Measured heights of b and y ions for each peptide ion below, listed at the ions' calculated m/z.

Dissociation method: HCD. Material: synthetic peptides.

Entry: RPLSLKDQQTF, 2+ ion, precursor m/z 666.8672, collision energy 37
166.086 39 y1
254.161 11 b2
267.134 26 y2
367.245 28 b3
405.745 24 b7(2+)
454.277 26 b4
469.775 18 b8(2+)
533.804 9 b9(2+)
567.361 100 b5
695.456 47 b6
810.483 89 b7
938.542 28 b8
1066.600 9 b9

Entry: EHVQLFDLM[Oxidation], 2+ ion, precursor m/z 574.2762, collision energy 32
166.053 100 y1
267.109 25 b2
279.137 27 y2
366.177 25 b3
394.164 3 y3
494.236 20 b4
541.233 3 y4
607.320 24 b5
754.388 9 b6
869.415 31 b7
982.499 8 b8

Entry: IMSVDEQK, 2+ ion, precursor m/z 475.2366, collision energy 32
147.113 37 y1
245.132 14 b2
275.171 21 y2
332.164 7 b3
404.214 14 y3
519.241 17 y4
618.309 21 y5
705.341 100 y6
836.382 47 y7

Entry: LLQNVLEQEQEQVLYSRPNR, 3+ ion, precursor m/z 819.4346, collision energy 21
175.119 1 y1
227.175 22 b2
271.662 1 y4(2+)
315.178 2 y5(2+)
355.234 19 b3
386.215 1 y3
396.709 3 y6(2+)
453.251 4 y7(2+)
469.277 10 b4
502.785 1 y8(2+)
566.815 1 y9(2+)
568.345 33 b5
631.336 3 y10(2+)
681.429 8 b6
695.365 5 y11(2+)
759.887 11 y12(2+)
810.472 4 b7
823.916 24 y13(2+)
888.437 43 y14(2+)
938.531 2 b8
944.979 100 y15(2+)
994.513 17 y16(2+)
1051.535 41 y17(2+)
1067.573 1 b9
1115.564 29 y18(2+)
1172.106 2 y19(2+)